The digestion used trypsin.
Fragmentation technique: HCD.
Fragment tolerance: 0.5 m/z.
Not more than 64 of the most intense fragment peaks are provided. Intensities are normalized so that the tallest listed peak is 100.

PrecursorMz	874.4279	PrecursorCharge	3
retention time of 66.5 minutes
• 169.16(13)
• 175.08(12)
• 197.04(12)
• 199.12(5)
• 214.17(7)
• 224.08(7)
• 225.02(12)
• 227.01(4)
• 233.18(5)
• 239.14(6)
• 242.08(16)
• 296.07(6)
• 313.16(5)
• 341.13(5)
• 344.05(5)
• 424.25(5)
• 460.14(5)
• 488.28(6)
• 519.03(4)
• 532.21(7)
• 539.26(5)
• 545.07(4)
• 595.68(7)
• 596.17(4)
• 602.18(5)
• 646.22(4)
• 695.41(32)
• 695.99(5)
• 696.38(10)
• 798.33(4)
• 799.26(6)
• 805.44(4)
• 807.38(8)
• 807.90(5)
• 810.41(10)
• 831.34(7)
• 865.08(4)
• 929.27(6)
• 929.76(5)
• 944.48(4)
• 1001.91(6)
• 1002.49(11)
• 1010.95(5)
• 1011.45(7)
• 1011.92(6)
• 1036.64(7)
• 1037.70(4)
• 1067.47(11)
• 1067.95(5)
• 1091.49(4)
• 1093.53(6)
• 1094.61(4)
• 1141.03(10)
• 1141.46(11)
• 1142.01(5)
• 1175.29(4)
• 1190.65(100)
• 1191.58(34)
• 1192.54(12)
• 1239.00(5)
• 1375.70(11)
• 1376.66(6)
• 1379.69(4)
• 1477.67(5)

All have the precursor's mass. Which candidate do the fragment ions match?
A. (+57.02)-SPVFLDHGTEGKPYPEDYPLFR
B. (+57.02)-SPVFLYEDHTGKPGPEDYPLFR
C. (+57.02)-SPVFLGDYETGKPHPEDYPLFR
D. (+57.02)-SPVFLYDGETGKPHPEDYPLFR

(+57.02)-SPVFLYEDHTGKPGPEDYPLFR, candidate B.

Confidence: 85%
Fragment assignments: 1190.65 -> y10 or y20^2, 695.41 -> y5, 242.08 -> b2, 175.08 -> y1, 1067.47 -> y18^2, 1375.70 -> y12, 810.41 -> y6, 1141.03 -> y19^2, 807.38 -> y14^2, 214.17 -> a2, 224.08 -> b2-18, 488.28 -> b4, 1093.53 -> y9, 1376.66 -> y12 isotope, 313.16 -> a3, 341.13 -> b3, 1010.95 -> y17^2, 1094.61 -> y9 isotope, 865.08 -> y15^2